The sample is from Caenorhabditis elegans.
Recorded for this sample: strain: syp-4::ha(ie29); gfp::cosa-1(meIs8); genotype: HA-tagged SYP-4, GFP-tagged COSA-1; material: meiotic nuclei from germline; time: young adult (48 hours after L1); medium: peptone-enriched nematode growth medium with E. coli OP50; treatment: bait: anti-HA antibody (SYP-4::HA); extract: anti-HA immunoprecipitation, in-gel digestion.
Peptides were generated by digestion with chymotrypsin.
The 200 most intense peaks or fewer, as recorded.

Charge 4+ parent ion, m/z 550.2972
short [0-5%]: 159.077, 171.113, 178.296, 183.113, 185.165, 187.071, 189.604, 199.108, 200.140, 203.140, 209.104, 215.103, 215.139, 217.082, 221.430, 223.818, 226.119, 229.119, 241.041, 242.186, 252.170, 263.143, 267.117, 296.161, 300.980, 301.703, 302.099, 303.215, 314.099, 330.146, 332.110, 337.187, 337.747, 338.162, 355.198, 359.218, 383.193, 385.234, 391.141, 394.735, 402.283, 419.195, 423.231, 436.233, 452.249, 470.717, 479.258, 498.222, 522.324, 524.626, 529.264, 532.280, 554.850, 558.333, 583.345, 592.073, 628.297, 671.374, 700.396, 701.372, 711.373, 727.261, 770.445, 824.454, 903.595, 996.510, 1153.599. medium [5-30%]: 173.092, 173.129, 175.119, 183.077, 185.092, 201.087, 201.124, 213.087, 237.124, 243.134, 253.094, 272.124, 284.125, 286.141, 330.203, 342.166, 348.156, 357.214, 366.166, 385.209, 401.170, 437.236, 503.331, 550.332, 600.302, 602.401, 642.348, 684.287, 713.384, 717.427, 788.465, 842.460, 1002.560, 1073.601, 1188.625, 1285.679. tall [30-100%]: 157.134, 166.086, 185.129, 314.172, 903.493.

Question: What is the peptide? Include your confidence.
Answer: TVIKDVEGAPDAVDADVTVKR
Probability: 0.99

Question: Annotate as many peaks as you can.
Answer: 173.129: a2, 175.119: y1, 183.113: b2-18, 201.124: b2, 226.119: int GAP, 252.170: y4^2, 284.125: int APD, 286.141: int VEG, 301.703: y5^2, 302.099: int DAD, 303.215: y2, 357.214: int IKD, 359.218: y6^2, 383.193: int PDAV, 394.735: y7^2, 401.170: int DVEG, 402.283: y3, 452.249: y8^2, 498.222: int PDAVD, 503.331: y4, 602.401: y5, 700.396: y6-17, 717.427: y6, 788.465: y7, 824.454: b8-18, 842.460: b8, 903.493: y8, 1002.560: y9, 1073.601: y10, 1188.625: y11, 1285.679: y12

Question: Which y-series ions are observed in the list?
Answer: y1, y2, y3, y4, y5, y6, y7, y8, y9, y10, y11 and y12.